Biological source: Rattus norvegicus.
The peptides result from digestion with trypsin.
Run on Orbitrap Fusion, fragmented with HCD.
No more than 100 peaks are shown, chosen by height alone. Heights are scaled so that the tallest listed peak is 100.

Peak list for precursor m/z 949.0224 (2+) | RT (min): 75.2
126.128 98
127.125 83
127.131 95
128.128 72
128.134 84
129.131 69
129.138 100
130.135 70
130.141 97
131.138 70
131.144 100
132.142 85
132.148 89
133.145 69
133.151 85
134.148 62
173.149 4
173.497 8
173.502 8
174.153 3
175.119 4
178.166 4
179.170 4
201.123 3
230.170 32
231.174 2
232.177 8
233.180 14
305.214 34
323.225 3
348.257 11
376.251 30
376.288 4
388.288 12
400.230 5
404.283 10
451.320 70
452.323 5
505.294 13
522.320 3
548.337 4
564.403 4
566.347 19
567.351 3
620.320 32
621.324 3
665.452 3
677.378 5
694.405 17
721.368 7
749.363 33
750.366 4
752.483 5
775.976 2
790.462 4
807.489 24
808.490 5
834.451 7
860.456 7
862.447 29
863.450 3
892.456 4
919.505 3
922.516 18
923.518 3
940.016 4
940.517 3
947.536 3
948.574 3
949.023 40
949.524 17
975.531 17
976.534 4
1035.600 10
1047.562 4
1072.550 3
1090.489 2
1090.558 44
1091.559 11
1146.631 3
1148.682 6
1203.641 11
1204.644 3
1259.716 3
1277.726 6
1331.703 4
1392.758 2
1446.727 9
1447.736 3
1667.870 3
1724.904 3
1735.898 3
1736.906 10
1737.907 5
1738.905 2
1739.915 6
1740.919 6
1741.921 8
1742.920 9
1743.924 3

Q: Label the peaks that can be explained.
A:
  126.13 reporter ion
  127.13 reporter ion
  127.13 reporter ion
  128.13 reporter ion
  128.13 reporter ion
  129.13 reporter ion
  129.14 reporter ion
  130.14 reporter ion
  130.14 reporter ion
  131.14 reporter ion
  131.14 reporter ion
  132.14 reporter ion
  132.15 reporter ion
  133.15 reporter ion
  133.15 reporter ion
  134.15 reporter ion
  305.21 cleaved tag
  348.26 a1
  376.25 b1
  451.32 y1
  452.32 y1 M+1
  505.29 b2
  548.34 y2-H2O
  566.35 y2
  567.35 y2 M+1
  620.32 b3
  621.32 b3 M+1
  677.38 y3-NH3
  694.41 y3
  721.37 a4
  749.36 b4
  750.37 b4 M+1
  790.46 y4-NH3
  807.49 y4
  808.49 y4 M+1
  834.45 a5
  862.45 b5
  863.45 b5 M+1
  922.52 y5
  923.52 y5 M+1
  940.02 p-H2O++
  940.52 p-H2O++ M+1
  947.54 a6
  949.02 p++
  949.52 p++ M+1
  975.53 b6
  976.53 b6 M+1
  1035.60 y6
  1072.55 b7-H2O
  1090.56 b7
  1091.56 b7 M+1
  1148.68 y7
  1203.64 b8
  1204.64 b8 M+1
  1259.72 y8-H2O
  1277.73 y8
  1331.70 b9
  1392.76 y9
  1446.73 b10
  1447.74 b10 M+1

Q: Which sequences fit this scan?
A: (tmtpro)-AEDELLDLQDK(tmtpro) (firm, 99%)